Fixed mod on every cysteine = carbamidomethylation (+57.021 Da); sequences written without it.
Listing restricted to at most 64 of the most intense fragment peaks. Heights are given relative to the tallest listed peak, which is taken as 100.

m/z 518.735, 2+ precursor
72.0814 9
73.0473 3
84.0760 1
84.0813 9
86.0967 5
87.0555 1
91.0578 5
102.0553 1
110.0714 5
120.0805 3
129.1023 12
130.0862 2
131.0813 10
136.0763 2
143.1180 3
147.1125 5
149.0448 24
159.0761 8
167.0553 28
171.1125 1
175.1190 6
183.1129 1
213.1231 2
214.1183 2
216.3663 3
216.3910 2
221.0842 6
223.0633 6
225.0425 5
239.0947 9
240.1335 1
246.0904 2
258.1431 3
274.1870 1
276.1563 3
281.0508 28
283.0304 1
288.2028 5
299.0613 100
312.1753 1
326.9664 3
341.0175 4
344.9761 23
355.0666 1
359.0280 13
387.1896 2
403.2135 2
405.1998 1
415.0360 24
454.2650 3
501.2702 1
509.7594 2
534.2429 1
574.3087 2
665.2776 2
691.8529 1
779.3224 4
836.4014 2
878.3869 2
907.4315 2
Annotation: {"y1 +K": 147.1125, "y2 +E": 276.1563, "y3 +E": 405.1998, "y4 +E": 534.2429, "y5 +M": 665.2776, "y6 +N": 779.3224, "y7 +V": 878.3869, "b2 +SA": 159.0761, "b3 +V": 258.1431, "y1-18": 129.1023, "y1-17": 130.0862, "y3-18": 387.1896, "b3-18": 240.1335, "a2": 131.0813, "imm(V)": 72.0814, "imm(K-17)": 84.0813, "imm(N)": 87.0555, "imm(E)": 102.0553}
Putative peptide: SAVNMEEEK
Posterior probability: 90%
Mods: none | Calculated monoisotopic mass: 1035.4543 Da | Intensity explained: 18% | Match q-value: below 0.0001 | Source protein: Alpha-mannosidase 2 (Man2a1, P27046) | Measured neutral mass: 1035.455 Da

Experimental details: Taxon: Mus musculus. Sample details: strain: C57BL/6; material: jejunum enterocytes. Protease: trypsin. Fragmented using HCD.